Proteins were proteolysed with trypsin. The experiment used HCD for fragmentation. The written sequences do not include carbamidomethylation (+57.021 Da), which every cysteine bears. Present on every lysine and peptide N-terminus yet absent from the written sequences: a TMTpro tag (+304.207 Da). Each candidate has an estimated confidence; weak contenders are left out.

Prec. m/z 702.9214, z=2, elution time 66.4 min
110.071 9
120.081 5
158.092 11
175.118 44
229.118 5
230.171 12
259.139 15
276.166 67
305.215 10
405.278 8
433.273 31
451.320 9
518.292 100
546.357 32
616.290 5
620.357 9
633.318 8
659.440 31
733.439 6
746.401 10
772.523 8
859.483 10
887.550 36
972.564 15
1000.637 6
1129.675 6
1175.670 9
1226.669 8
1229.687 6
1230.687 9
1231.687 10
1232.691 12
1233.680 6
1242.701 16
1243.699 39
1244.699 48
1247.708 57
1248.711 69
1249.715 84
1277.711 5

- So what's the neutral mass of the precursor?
  Result 1403.828 Da; calc: (m/z − 1.00728) × 2.

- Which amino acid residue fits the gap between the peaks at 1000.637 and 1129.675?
  The peaks are 129.038 apart, matching glutamate (E) with residue mass 129.043.

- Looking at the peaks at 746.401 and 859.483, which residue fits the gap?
  The separation is 113.082, consistent with leucine or isoleucine (L/I) at residue mass 113.084.

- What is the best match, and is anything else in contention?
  {"QLIIDLETR": "99%"}

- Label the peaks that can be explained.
  y4 (518.29); y2 (276.17); y1 (175.12); b5 (887.55); b2 (546.36); b3 (659.44); b1 (433.27); y8 (972.56); y2-NH3 (259.14); y1-NH3 (158.09); y6 (746.40); y7 (859.48); cleaved tag (305.22); y5 (633.32); b4 (772.52); a1 (405.28); b6 (1000.64); b7 (1129.68); y5-NH3 (616.29); int(ID) (229.12)

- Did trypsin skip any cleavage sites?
  Zero missed sites.

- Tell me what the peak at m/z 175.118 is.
  That's y1 at m/z 175.118, in other words the last residue (R), charge 1+.

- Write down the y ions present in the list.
  y1, y2, y4, y5, y6, y7 and y8.